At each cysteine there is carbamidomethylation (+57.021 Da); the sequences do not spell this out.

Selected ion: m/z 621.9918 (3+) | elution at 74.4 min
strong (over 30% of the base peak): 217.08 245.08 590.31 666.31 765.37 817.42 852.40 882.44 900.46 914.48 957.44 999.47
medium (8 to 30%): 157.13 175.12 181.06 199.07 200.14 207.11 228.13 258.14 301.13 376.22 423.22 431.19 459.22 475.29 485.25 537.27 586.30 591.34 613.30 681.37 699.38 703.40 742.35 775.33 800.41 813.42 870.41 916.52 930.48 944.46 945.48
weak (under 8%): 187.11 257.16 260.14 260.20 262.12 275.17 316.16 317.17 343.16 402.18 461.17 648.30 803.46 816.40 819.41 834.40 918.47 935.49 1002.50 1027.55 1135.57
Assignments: {"157.13": "a2", "257.16": "y2-H2O", "258.14": "y2-NH3", "275.17": "y2", "343.16": "int. NLD", "376.22": "y3", "402.18": "int. YHT", "475.29": "y4", "485.25": "b4", "586.30": "b5", "590.31": "y5", "681.37": "b6-H2O", "699.38": "b6", "703.40": "y6", "800.41": "y7-NH3", "813.42": "b7", "882.44": "b8-H2O", "900.46": "b8"}
Rank 1: AIYHTLNSFNLDVTQK, 0.99
Mods: none | Theoretical neutral mass: 1862.9527 Da | Error: +0.5 ppm | Bonds covered: 10 of 15 | Protein: V-type proton ATPase subunit a (g.13598, A0A1B6GVP0) | Location: 52-67 | Order taken from the database: A1-H4, F9-N10, Q15-K16
Probable co-eluting peptide: DEFSVENFEK (2+), giving b2 245.08, y3 423.22, y4 537.27, y5 666.31, y6 765.37, y7 852.40, y8 999.47

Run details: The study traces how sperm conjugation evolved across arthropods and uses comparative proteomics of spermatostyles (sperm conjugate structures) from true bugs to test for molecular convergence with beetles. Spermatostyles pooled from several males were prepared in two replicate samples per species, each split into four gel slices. Conditions of this sample: organism: Cuerna striata; material: spermatostyles (pooled from several males); extract: SDS-PAGE gel slice, in-gel tryptic digest; fraction: gel slice 3. Protease: trypsin. Acquisition instrument: Orbitrap Fusion Lumos.